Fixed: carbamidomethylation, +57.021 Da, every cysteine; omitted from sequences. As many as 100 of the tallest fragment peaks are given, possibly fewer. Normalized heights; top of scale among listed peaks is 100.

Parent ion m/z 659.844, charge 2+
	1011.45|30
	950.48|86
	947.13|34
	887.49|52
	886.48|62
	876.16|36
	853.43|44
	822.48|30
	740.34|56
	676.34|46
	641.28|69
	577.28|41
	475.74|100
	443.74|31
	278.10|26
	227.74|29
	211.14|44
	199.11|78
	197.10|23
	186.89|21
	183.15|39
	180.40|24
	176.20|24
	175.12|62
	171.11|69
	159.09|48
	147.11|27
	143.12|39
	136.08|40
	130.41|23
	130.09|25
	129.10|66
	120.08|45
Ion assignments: a2 (143.12), b2 (171.11), y1 (175.12), y8-CH4SO^2 (443.74), y8^2 (475.74), y5-CH4SO (577.28), y5 (641.28), y6-CH4SO (676.34), y6 (740.34), y7 (853.43), y8-CH4SO (886.48), y8 (950.48)
Candidate sequences: {"GIPTPLVATM(+15.99)M(+15.99)R": "almost certain, 99%"}
Modifications: oxidation on M10 and oxidation on M11
Bonds covered: 6 of 11

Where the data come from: Organism of origin: Flavobacterium johnsoniae UW101. For digestion, trypsin was used. MS/MS acquired on Orbitrap Fusion Lumos.